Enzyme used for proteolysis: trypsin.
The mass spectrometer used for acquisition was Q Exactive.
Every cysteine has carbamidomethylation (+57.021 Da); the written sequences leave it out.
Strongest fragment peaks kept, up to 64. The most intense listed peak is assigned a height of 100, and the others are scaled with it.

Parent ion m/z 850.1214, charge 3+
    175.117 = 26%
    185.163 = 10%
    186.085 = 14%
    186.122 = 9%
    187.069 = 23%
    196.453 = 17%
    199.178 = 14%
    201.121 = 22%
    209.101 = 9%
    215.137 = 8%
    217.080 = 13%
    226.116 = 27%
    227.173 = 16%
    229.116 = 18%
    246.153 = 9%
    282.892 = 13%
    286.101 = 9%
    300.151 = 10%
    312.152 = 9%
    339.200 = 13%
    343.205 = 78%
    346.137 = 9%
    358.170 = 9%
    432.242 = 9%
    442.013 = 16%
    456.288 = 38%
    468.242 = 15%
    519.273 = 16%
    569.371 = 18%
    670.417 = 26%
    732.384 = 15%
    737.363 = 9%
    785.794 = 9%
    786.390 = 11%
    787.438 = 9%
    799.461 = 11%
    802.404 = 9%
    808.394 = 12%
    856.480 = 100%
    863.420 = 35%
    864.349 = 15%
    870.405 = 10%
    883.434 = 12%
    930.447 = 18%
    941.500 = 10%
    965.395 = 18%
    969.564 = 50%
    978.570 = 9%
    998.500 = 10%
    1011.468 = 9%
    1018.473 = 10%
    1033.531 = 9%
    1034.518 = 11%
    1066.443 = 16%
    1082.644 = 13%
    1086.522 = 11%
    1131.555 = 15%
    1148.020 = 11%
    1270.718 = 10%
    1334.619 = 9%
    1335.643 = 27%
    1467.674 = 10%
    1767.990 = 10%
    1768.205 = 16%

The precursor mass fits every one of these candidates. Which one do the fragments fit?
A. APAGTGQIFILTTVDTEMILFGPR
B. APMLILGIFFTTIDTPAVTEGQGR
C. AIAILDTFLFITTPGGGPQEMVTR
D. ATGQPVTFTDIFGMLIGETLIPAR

D (ATGQPVTFTDIFGMLIGETLIPAR).

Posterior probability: 0.99
Annotated peaks: 175.117 = y1; 246.153 = y2; 343.205 = y3; 456.288 = y4; 569.371 = y5; 670.417 = y6; 799.461 = y7; 856.480 = y8; 969.564 = y9; 1082.644 = y10; 358.170 = b4; 802.404 = b8; 1018.473 = b10; 1131.555 = b11; 1335.643 = b13; 186.085 = internal-GQ; 187.069 = internal-GE; 199.178 = internal-LI-CO; 201.121 = internal-VT; 215.137 = internal-TL; 217.080 = internal-TD; 226.116 = internal-QP; 227.173 = internal-LI; 229.116 = internal-DI; 300.151 = internal-IGE